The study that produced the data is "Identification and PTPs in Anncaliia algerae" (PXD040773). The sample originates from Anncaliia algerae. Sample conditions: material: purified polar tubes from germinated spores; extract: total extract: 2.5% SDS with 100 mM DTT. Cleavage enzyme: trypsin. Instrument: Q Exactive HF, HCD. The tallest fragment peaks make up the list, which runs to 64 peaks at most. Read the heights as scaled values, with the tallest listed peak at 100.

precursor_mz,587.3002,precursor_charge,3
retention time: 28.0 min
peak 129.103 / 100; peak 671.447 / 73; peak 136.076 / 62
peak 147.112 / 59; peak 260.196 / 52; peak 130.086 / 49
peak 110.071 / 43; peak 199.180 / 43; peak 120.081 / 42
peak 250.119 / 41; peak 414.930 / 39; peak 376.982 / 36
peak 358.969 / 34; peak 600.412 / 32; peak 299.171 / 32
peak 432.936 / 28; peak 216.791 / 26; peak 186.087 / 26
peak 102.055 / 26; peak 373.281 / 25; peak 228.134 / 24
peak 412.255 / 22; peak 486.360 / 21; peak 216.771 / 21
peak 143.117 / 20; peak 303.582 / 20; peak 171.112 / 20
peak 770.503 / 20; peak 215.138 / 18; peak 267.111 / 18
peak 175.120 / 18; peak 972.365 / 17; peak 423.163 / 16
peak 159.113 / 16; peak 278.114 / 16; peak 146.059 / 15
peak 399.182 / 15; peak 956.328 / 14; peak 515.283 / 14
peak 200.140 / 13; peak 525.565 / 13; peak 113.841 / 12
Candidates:
1. NYEHTEESVANIILK	almost certain, 99%
Modified residues: none | Chemical formula: C77H122N20O27 | Precursor mass error: -0.0 ppm | Precursor neutral mass: 1758.879 Da | Residues whose order the peaks leave open: N1-Y2, E3-S8
What each peak is:
102.055,imm(E)
110.071,imm(H)
129.103,y1-H2O
130.086,y1-NH3
136.076,imm(Y)
143.117,internal VA-CO
147.112,y1
171.112,internal VA
186.087,internal AN
200.140,internal NI-CO
228.134,internal NI
250.119,a2
260.196,y2
278.114,b2
299.171,internal ANI
373.281,y3
412.255,internal ANII
486.360,y4
600.412,y5
671.447,y6
770.503,y7
972.365,b8-H2O